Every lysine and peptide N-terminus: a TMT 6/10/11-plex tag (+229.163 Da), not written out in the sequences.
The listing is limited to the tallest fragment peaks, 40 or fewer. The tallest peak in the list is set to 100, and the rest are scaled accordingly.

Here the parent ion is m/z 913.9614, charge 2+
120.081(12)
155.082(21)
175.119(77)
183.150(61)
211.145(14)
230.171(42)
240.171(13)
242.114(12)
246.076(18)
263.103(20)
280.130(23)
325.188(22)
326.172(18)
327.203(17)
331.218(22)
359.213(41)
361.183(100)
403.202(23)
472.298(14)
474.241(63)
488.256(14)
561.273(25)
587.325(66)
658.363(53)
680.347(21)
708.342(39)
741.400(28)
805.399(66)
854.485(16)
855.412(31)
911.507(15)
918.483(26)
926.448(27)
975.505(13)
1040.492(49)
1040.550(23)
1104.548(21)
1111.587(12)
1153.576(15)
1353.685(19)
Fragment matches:
  175.119 y1
  361.183 y3
  1353.685 y12
  359.213 b1
  474.241 b2
  561.273 b3
  708.342 b4
  855.412 b5
  926.448 b6
  1040.492 b7
  1153.576 b8
  331.218 a1
  680.347 a4
  327.203 NIV internal
  120.081 imm(F)
  230.171 cleaved tag
ID: EDSFFANIVVDADR
P(correct): 99%
Elemental formula: C78[13C]4H124N19[15N]O27
Theoretical neutral mass: 1825.9049 Da
Cleavages seen: 10 of 13
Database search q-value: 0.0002
Protein match: Protein yellow (yellow-c, Q9VJQ3)
Observed mass: 1825.908 Da

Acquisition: The biological source of the sample is Drosophila melanogaster. Conditions of this sample: run type: fraction series; strain: w1118; material: thorax (skeletal muscle), male; mixed conditions: age 1 week and 8 weeks; fraction: 12. Protein digestion was performed with trypsin. Spectra were acquired by HCD fragmentation; the instrument was Orbitrap Fusion.